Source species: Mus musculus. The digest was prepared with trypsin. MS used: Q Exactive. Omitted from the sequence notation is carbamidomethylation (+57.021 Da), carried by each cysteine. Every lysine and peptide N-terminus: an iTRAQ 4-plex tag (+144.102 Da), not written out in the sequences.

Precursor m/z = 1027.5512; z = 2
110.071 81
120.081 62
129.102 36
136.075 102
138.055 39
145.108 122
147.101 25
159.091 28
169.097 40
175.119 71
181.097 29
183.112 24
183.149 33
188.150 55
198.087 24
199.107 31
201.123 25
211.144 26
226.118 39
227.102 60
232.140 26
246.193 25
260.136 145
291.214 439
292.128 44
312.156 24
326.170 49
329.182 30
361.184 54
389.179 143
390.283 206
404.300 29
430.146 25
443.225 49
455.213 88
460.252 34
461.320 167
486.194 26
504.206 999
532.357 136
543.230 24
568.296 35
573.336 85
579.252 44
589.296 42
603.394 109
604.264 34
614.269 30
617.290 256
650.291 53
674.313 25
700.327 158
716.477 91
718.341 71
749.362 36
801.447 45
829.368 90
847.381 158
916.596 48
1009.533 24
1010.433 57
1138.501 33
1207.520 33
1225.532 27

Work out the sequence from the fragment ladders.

Precursor: m/z 1027.5512; charge: 2+; neutral mass: 2053.088 Da.

y series, C-terminal residue first, counted from water plus a proton (19.018):
y1 291.214: +272.196 = K(+144.10)
y2 390.283: +99.069 = V
y3 461.320: +71.037 = A
y4 532.357: +71.037 = A
y5 603.394: +71.037 = A
y6 716.477: +113.083 = L/I
y8 916.596: +200.119 = a gap (could be L/I + S, or T + V, in either order)
Spacing between the final y ion and MH+: 1137.50 = a gap, left open

The b-ion series, read from the N-terminus, with a start of 1.007 (one proton):
b1 260.136: +259.129 = D with the terminal +144.10
b2 389.179: +129.043 = E
b3 504.206: +115.027 = D
b4 617.290: +113.084 = L/I
b5 718.341: +101.051 = T
b6 847.381: +129.040 = E
b8 1138.501: +291.120 = a gap (could be Q + Y, in either order)
b9 1225.532: +87.031 = S

Between the cleavages of b 1225.532 and y 716.477, by the precursor mass: 113.09 = L/I

Together the steps give DEDLTE<291.120>SLLAAAVK, with each open stretch written as its mass. Each L may be isoleucine.

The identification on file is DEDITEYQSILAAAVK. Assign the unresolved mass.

YQ accounts for the 291.120 gap (calc. 291.122).
The peptide's calculated mass is 2053.082 Da.

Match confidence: 99%
Peak identities: 136.075 -> imm Y; 145.108 -> cleaved tag; 183.112 -> internal-SI-H2O; 201.123 -> internal-SI; 232.140 -> a1; 260.136 -> b1; 291.214 -> y1; 292.128 -> internal-YQ; 329.182 -> internal-QSI; 361.184 -> a2; 389.179 -> b2; 390.283 -> y2; 461.320 -> y3; 486.194 -> b3-H2O; 504.206 -> b3; 532.357 -> y4; 589.296 -> a4; 603.394 -> y5; 617.290 -> b4; 700.327 -> b5-H2O; 716.477 -> y6; 718.341 -> b5; 829.368 -> b6-H2O; 847.381 -> b6; 916.596 -> y8; 1138.501 -> b8; 1207.520 -> b9-H2O; 1225.532 -> b9